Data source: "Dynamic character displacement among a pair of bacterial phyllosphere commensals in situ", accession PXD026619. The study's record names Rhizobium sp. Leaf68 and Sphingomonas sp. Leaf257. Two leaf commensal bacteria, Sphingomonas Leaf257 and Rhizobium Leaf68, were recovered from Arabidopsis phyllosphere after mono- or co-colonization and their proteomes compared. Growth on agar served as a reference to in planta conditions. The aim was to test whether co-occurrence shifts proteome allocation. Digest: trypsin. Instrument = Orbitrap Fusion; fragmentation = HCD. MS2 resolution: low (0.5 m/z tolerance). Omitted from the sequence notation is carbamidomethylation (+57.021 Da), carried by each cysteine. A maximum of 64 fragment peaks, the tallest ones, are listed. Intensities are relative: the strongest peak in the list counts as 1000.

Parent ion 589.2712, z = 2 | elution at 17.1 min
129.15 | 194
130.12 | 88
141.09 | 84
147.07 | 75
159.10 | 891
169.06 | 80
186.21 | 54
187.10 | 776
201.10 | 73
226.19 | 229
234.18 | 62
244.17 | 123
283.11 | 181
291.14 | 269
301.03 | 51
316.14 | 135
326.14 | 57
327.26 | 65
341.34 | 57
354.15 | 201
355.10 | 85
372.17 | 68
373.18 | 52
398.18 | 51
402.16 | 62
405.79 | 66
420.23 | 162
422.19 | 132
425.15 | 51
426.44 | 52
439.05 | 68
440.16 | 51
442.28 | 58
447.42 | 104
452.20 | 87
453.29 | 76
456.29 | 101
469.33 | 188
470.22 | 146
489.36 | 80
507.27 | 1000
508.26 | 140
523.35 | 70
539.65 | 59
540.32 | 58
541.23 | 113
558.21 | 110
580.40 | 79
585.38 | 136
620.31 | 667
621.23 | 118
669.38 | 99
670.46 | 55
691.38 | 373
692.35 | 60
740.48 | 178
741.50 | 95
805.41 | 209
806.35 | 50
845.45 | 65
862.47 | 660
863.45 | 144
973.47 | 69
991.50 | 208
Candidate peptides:
- DAEGNAISEGSK (prob. 99%)
PTMs: none
Theoretical neutral mass: 1176.5259 Da
Error: +1.7 ppm
Cleavages seen: 10 of 11
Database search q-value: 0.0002
Order not fixed by the main ion series: D1-A2
Identified fragments: y1-H2O at 129.15, y1 at 147.07, a2 at 159.10, b2-H2O at 169.06, b2 at 187.10, y2 at 234.18, y3 at 291.14, b3 at 316.14, b4 at 373.18, y4-H2O at 402.16, y4 at 420.23, b5-H2O at 469.33, y5 at 507.27, y5 13C at 508.26, b6-H2O at 540.32, b6-NH3 at 541.23, b6 at 558.21, parent-H2O 2+ at 580.40, y6 at 620.31, y6 13C at 621.23, y7 at 691.38, y7 13C at 692.35, y8 at 805.41, y8 13C at 806.35, y9-NH3 at 845.45, y9 at 862.47, y9 13C at 863.45, y10-H2O at 973.47, y10 at 991.50